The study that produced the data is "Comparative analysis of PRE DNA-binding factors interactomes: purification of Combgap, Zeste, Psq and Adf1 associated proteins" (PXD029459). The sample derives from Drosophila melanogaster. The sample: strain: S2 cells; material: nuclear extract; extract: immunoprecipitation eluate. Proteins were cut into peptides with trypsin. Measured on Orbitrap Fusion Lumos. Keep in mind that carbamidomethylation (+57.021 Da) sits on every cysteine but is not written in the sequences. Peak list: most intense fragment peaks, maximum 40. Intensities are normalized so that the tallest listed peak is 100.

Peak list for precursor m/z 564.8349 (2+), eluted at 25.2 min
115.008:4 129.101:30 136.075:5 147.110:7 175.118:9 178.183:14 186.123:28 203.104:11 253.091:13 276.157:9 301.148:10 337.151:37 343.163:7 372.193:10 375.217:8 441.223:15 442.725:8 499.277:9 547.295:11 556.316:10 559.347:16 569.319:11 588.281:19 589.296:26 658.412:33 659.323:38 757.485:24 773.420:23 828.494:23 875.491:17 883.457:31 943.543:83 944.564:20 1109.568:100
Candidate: GKDAVVLAVEK (0.99)
PTMs: none
Calculated mass: 1127.6550 Da
Mass error: +0.2 ppm
Share of listed intensity explained: 37%
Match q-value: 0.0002
Measured neutral mass: 1127.655 Da
Order not fixed by the main ion series: G1-K2, L7-A8
Peak labels: 943.543 is y(9)+ | 658.412 is y(6)+ | 129.101 is y(1)-H2O+ | 186.123 is b(2)+ | 757.485 is y(7)+ | 559.347 is y(5)+ | 372.193 is b(4)+ | 301.148 is b(3)+ | 556.316 is p-NH3++ | 276.157 is y(2)+ | 375.217 is y(3)+ | 147.110 is y(1)+